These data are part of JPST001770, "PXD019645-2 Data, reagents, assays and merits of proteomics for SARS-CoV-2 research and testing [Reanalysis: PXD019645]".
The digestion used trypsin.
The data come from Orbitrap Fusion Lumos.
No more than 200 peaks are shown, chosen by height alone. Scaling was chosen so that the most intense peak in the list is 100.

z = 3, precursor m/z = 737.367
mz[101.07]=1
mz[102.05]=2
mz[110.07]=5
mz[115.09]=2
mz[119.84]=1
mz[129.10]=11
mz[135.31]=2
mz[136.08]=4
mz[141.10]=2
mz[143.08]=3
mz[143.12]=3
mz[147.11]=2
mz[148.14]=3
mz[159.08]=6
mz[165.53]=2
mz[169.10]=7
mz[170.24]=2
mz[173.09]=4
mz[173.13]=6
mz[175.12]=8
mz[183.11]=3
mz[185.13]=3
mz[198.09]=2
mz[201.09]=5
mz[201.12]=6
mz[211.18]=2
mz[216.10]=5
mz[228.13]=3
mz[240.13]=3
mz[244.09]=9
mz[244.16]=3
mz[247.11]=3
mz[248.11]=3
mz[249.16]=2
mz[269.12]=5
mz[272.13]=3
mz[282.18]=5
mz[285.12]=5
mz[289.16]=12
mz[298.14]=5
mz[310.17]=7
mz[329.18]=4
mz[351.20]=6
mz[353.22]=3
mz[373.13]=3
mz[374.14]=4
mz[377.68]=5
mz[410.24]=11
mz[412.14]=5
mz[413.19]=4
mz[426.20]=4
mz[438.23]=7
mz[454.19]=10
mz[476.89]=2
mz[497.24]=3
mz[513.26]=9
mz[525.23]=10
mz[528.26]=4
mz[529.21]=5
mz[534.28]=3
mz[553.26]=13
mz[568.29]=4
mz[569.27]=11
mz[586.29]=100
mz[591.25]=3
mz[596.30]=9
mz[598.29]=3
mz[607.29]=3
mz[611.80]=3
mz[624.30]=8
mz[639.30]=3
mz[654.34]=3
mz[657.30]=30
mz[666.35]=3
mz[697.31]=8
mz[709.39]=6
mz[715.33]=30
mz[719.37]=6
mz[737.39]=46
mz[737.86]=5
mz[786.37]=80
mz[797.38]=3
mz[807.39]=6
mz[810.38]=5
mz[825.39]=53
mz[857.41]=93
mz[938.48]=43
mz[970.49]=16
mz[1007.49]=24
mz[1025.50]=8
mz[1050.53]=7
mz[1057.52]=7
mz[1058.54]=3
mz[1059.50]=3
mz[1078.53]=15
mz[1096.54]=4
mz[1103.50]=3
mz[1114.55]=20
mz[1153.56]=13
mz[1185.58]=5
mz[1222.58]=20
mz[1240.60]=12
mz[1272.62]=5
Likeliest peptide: KPC[+57.0215]AAEPALSAGSLAAEPAENR (confident, 99%)
Modified residues: carbamidomethylation on C3 | Formula: C92H152N28O33S | Theoretical neutral mass: 2209.0797 Da | Stretches of unproven order: K1-A5, P18-E20
Interpreted peaks:
* 586.29 = y5
* 857.41 = y8
* 786.37 = y7
* 825.39 = b8
* 938.48 = b9
* 715.33 = y6
* 657.30 = b6
* 1007.49 = b10-H2O
* 1222.58 = b13-H2O
* 1114.55 = y11
* 970.49 = y9
* 1078.53 = b11-H2O
* 1153.56 = b12
* 1240.60 = b13
* 289.16 = y2
* 569.27 = y5-NH3
* 244.09 = internal-EN
* 513.26 = b10++
* 1025.50 = b10
* 175.12 = y1
* 1057.52 = y10
* 169.10 = internal-PA
* 807.39 = b8-H2O
* 159.08 = internal-SA
* 173.13 = internal-LS-CO
* 201.12 = internal-LS
* 298.14 = internal-AEP
* 282.18 = internal-PAL
* 201.09 = internal-AE
* 377.68 = b7++
* 216.10 = internal-SAG
* 529.21 = internal-PC[+57.0215]AAE
* 1185.58 = y12
* 1272.62 = y13
* 173.09 = internal-AE-CO
* 413.19 = b8++
* 1096.54 = b11
* 528.26 = b5
* 329.18 = internal-LSAG
* 568.29 = y5-H2O
* 183.11 = internal-LS-H2O
* 639.30 = b6-H2O
* 272.13 = y2-NH3
* 143.08 = internal-AA
* 185.13 = internal-AL
* 198.09 = internal-SAG-H2O
* 141.10 = internal-PA-CO
* 102.05 = imm. E
* 115.09 = internal-AA-CO